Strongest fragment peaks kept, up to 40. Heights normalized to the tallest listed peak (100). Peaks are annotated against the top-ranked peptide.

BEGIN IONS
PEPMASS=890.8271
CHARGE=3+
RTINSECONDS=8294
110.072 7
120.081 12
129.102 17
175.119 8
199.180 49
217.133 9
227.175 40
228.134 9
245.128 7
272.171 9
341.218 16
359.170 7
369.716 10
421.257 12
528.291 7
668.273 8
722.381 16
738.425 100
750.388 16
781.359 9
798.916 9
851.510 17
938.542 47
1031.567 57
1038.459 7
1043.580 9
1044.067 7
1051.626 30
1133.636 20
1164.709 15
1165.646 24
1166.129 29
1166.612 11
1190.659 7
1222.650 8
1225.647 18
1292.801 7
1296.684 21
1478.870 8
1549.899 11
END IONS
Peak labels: 175.119 -> y1; 272.171 -> y2; 528.291 -> y4; 738.425 -> y6; 369.716 -> y6++; 851.510 -> y7; 938.542 -> y8; 1051.626 -> y9; 1164.709 -> y10; 1292.801 -> y11; 1478.870 -> y13; 1549.899 -> y14; 1043.580 -> y18++; 1222.650 -> y21++; 227.175 -> b2; 341.218 -> b3; 1190.659 -> y21-CH4SO++; 199.180 -> a2; 217.133 -> internal PF-CO; 228.134 -> internal LN; 245.128 -> internal PF; 359.170 -> internal NPF; 668.273 -> internal PFFM[+15.9949]E; 781.359 -> internal PFFM[+15.9949]EI; 120.081 -> imm. F
Peptide call: ILNPFFM[+15.9949]EIAADKLLSLPIQQPR (very strong)
Modified residues: oxidation on M7; Share of listed intensity explained: 63%; Source protein: CMP-N-acetylneuraminate-beta-galactosamide-alpha-2,3-sialyltransferase 4 (St3gal4, Q91Y74); Location: 231-253; Protein's organism: Mus musculus; Precursor neutral mass: 2669.459 Da

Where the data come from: The sample was sourced from Mus musculus. Experimental condition: genotype: wild type; material: intestine; extract: integral membrane fraction (carbonate-extracted); time: adult. The digestion used trypsin.